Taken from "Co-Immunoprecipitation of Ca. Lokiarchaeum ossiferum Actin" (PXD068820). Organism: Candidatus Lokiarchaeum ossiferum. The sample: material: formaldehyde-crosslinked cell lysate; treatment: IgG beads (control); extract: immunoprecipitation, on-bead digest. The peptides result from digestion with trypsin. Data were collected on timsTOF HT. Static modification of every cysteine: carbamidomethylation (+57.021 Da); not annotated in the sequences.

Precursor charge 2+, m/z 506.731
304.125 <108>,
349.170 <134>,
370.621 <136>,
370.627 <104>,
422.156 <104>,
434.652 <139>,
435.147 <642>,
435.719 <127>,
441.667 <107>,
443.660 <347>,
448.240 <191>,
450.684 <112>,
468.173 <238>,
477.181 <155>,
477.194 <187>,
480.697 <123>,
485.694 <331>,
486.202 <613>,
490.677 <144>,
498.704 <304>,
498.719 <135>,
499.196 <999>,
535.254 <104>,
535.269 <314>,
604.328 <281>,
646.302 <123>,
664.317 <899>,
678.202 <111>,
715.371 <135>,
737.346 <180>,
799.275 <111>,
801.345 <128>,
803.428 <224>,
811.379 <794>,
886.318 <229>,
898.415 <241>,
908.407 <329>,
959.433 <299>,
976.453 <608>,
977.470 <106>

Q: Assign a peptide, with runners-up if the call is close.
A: NSFESVSDK - 0.99

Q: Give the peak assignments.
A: y6 664.317 | y7 811.379 | y5 535.269 | y8 898.415 | y4 448.240 | y3 349.170 | y6-H2O 646.302

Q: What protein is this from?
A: BAR domain-containing protein (NEF87_001895, A0ABY6HQ20), residues 9 to 17.

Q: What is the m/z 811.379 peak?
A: The peak at m/z 811.379 comes from y7, that is, the last 7 residues (FESVSDK), charge 1+.